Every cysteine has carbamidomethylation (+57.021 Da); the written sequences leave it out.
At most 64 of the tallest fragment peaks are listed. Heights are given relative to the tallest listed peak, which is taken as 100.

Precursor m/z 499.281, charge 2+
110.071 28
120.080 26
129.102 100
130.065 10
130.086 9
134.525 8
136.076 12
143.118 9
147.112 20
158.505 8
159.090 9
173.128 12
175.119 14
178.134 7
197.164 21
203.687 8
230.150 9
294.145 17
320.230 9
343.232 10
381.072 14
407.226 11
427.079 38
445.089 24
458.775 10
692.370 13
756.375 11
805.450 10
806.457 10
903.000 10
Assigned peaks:
- y(1)+ +K, 147.112
- y(2)+ +M(ox), 294.145
- y(3)+ +L, 407.226
- y(5)+ +YW, 756.375
- y(1)-H2O+, 129.102
- y(1)-NH3+, 130.086
- y(2)-CH4SO+, 230.150
- y(3)-CH4SO+, 343.232
- immonium Y, 136.076
- immonium W, 159.090
Likeliest peptide: KLYWLM(ox)K
Confidence: 0.98
Other possibilities: n/a
Modified residues: oxidation on M6
Elemental formula: C49H76N10O10S
Intensity explained: 42%
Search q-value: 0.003
Organism: Homo sapiens
Neutral mass: 996.547 Da
Residues whose order the peaks leave open: K1-L2, Y3-W4

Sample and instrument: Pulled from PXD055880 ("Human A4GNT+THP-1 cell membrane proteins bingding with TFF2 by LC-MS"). The sample under study is from Homo sapiens. Co-immunoprecipitation with Flag beads after TFF2-3xFlag incubation; SDS-PAGE, silver staining, band excision, destaining, in-gel enzymatic digestion, desalting; capillary HPLC and Q Exactive HF analysis. Sample conditions: strain: THP-1; treatment: pull-down with TFF2-3xFlag bait; extract: Flag co-immunoprecipitation, excised SDS-PAGE band. Digested with trypsin. The fragmentation method was HCD, and the measurements were made on Q Exactive HF.